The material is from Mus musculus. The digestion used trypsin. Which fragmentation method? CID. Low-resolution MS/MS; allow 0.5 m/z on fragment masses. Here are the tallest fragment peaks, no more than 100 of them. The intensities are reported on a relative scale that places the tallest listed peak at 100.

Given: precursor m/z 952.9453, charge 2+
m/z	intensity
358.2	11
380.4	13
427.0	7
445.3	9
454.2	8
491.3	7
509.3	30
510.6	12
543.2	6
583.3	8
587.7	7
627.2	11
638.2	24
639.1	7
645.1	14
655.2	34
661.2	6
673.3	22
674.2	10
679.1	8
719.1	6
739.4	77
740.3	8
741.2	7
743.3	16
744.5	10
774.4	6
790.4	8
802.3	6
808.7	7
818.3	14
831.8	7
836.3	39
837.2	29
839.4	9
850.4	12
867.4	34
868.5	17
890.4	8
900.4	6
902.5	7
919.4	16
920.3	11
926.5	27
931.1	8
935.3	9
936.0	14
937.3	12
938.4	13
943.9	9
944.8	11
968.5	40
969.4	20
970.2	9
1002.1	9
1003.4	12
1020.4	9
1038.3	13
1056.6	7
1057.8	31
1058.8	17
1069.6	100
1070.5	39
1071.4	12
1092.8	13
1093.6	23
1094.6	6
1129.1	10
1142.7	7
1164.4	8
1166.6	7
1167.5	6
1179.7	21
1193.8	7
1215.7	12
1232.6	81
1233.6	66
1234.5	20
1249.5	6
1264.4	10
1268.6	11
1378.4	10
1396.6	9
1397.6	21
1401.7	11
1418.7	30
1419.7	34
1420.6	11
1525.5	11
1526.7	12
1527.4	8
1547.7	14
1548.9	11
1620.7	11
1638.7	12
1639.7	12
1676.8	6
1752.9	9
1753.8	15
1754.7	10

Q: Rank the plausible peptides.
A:
  EVEEWYTTQTEELNK(+6) 99%

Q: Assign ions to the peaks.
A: [(358.2, "b3"), (380.4, "y3"), (491.3, "y4-H2O"), (509.3, "y4"), (638.2, "y5"), (639.1, "y5+i"), (655.2, "b5-H2O"), (673.3, "b5"), (674.2, "b5+i"), (739.4, "y6"), (740.3, "y6+i"), (774.4, "y12^2"), (818.3, "b6-H2O"), (836.3, "b6"), (850.4, "y7-NH3"), (867.4, "y7"), (868.5, "y7+i"), (919.4, "b7-H2O"), (920.3, "b7-H2O+i"), (937.3, "b7"), (943.9, "p-H2O^2"), (968.5, "y8"), (969.4, "y8+i"), (1020.4, "b8-H2O"), (1038.3, "b8"), (1069.6, "y9"), (1070.5, "y9+i"), (1166.6, "b9"), (1167.5, "b9+i"), (1232.6, "y10"), (1233.6, "y10+i"), (1249.5, "b10-H2O"), (1396.6, "b11"), (1401.7, "y11-NH3"), (1418.7, "y11"), (1419.7, "y11+i"), (1525.5, "b12"), (1547.7, "y12"), (1620.7, "b13-H2O"), (1638.7, "b13"), (1639.7, "b13+i"), (1676.8, "y13")]

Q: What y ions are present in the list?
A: y3, y4, y5, y6, y7, y8, y9, y10, y11, y12 and y13.

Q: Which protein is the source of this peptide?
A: Keratin, type I cuticular Ha3-I (Krt33a, Q8K0Y2), residues 242 to 256.

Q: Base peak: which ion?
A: m/z: 1069.6 | Ion: y9 | Description: the last 9 residues (TTQTEELNK), charge 1+

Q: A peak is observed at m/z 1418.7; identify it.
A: m/z 1418.7 is identified as y11, representing the last 11 residues (WYTTQTEELNK), charge 1+.